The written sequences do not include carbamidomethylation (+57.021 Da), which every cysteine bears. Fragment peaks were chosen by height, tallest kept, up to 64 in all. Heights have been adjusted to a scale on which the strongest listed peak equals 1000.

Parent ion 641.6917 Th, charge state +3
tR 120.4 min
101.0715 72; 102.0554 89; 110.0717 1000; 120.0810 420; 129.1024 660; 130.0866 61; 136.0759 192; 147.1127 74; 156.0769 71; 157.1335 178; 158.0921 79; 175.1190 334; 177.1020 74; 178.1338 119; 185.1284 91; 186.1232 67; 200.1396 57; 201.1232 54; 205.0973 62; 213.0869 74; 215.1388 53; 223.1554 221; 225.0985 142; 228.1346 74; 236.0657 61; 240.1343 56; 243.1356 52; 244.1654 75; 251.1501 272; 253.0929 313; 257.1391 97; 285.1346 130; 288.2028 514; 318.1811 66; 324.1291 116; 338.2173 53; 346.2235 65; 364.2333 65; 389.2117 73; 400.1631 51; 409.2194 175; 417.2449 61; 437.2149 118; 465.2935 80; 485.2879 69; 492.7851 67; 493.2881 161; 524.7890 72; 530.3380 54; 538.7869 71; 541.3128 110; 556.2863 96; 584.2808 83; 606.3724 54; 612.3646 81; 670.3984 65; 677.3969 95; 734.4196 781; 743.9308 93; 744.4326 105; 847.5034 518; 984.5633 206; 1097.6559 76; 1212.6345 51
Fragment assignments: {"102.0554": "Imm-E", "110.0717": "Imm-H", "120.0810": "Imm-F", "157.1335": "a2", "158.0921": "y1-17", "175.1190": "y1", "177.1020": "int(FG-28)", "185.1284": "b2", "186.1232": "int(GK)", "205.0973": "int(FG)", "215.1388": "int(IE-28)", "223.1554": "int(LH-28)", "225.0985": "int(DH-28)", "243.1356": "int(IE)", "251.1501": "int(LH)", "253.0929": "int(DH)", "257.1391": "int(HF-28)", "285.1346": "int(HF)", "288.2028": "y2", "318.1811": "int(LGF)", "324.1291": "int(ADH)", "364.2333": "int(LHL)", "400.1631": "int(DHF)", "409.2194": "a4", "417.2449": "y3", "437.2149": "b4", "492.7851": "y8(2+)", "538.7869": "b10(2+)", "556.2863": "a5", "584.2808": "b5", "670.3984": "y12(2+)", "677.3969": "y5", "734.4196": "y6", "743.9308": "y13(2+)", "744.4326": "y13(2+) isotope", "847.5034": "y7", "984.5633": "y8", "1097.6559": "y9"}
Assignment: LADHFGGKLHLGFIEIR
How sure: 70%
Also possible: LADHFGGKLHLGFIQ(deam)IR, 20%
The fragments do not clearly separate these candidates.
Precursor neutral mass: 1922.053 Da

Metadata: Sample organism: Homo sapiens. Sample conditions: material: peripheral blood mononuclear cells; treatment: inflammatory stimulation plus dexamethasone; extract: nuclear proteins; method: Q Exactive LC-MS/MS. The peptides come from proteins digested with trypsin. The peptide ions were fragmented by HCD.